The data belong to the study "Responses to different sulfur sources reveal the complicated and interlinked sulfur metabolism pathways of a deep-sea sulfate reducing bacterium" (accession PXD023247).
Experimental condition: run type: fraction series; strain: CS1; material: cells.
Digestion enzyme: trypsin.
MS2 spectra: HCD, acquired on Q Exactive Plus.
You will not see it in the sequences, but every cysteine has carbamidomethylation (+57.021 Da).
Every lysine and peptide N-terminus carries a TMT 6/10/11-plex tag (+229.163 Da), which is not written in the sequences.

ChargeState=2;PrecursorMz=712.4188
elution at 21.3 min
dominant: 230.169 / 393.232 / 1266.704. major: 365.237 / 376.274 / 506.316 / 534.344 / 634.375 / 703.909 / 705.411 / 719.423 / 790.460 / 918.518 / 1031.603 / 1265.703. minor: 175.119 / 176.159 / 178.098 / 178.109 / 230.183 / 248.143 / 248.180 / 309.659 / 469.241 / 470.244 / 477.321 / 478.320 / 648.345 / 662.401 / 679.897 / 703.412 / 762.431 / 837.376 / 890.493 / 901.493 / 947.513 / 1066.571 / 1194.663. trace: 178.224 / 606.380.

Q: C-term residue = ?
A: Lysine (K).

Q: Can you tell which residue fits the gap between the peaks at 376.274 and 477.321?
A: A gap of 101.047 fits threonine (T), residue mass 101.048.

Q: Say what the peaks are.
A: {"376.27": "y1 +K", "477.32": "y2 +T", "534.34": "y3 +G", "662.40": "y4 +Q", "719.42": "y5 +G", "790.46": "y6 +A", "918.52": "y7 +Q", "1031.60": "y8 +I", "393.23": "b1 +Y", "506.32": "b2 +I", "634.38": "b3 +Q", "705.41": "b4 +A", "762.43": "b5 +G", "890.49": "b6 +Q", "947.51": "b7 +G", "901.49": "y7-NH3", "365.24": "a1", "478.32": "a2", "606.38": "a3", "703.41": "parent-H2O++", "703.91": "parent-NH3++", "230.17": "tag ion"}

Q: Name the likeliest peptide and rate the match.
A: YIQAGQGTK
Conf.: high, 99%
Also possible: n/a

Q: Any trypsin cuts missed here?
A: No.